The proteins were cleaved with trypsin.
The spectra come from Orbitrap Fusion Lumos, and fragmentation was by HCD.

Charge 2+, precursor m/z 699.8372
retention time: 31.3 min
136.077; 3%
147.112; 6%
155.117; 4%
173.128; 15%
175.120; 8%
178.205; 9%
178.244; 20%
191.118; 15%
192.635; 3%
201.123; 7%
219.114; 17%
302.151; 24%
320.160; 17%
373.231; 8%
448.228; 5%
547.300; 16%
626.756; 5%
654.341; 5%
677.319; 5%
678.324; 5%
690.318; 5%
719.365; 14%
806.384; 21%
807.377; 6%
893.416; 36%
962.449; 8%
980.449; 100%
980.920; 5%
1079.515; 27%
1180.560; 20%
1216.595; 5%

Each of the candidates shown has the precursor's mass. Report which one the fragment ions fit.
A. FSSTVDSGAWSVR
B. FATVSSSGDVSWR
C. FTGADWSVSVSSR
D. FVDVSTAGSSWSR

B, FATVSSSGDVSWR.

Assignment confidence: high
Labelled peaks:
| m/z | ion |
|---|---|
| 173.13 | int. TV-CO |
| 175.12 | y1+ |
| 191.12 | a2+ |
| 201.12 | int. TV |
| 219.11 | b2+ |
| 302.15 | b3-H2O+ |
| 320.16 | b3+ |
| 448.23 | y3+ |
| 547.30 | y4+ |
| 806.38 | y7+ |
| 893.42 | y8+ |
| 962.45 | y9-H2O+ |
| 980.45 | y9+ |
| 1079.52 | y10+ |
| 1180.56 | y11+ |